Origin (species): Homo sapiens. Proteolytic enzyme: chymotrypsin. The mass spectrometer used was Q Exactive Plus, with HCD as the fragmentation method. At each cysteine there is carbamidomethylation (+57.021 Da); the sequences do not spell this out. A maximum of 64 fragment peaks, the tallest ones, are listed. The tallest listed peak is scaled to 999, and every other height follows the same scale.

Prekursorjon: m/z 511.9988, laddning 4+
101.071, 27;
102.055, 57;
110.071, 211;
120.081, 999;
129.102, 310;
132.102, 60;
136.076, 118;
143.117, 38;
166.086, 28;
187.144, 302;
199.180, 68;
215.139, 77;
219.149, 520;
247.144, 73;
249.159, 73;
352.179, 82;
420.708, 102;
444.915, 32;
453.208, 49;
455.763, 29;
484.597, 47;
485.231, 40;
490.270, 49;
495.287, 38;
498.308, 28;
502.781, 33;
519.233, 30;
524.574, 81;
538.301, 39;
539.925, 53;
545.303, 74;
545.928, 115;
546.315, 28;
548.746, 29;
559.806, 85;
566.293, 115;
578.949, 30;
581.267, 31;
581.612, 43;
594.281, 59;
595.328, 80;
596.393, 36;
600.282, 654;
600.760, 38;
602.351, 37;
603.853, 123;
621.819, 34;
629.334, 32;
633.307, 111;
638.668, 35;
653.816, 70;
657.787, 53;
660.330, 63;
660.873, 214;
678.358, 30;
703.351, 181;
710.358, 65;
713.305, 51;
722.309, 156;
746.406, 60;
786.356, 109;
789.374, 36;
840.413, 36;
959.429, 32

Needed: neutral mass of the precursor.
2043.966 Da. Working: subtract the proton mass 1.00728 from the m/z, then multiply by 4.

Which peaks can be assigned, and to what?
- E immonium, 102.055
- H immonium, 110.071
- F immonium, 120.081
- Y immonium, 136.076
- a2, 219.149
- b2, 247.144
- y5++, 352.179
- y6++, 420.708
- y3, 453.208
- y7++, 485.231
- y12+++, 524.574
- y4, 566.293
- b11-H2O++, 594.281
- y16+++, 633.307
- y10++, 657.787
- y5, 703.351
- y11-H2O++, 713.305
- y11++, 722.309
- y12++, 786.356
- y6, 840.413

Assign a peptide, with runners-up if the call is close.
FVGGIKEDTEEHHLRDY
ID confidence: confident

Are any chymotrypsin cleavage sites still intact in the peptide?
The chain stayed uncut after F1 and L14, which makes 2.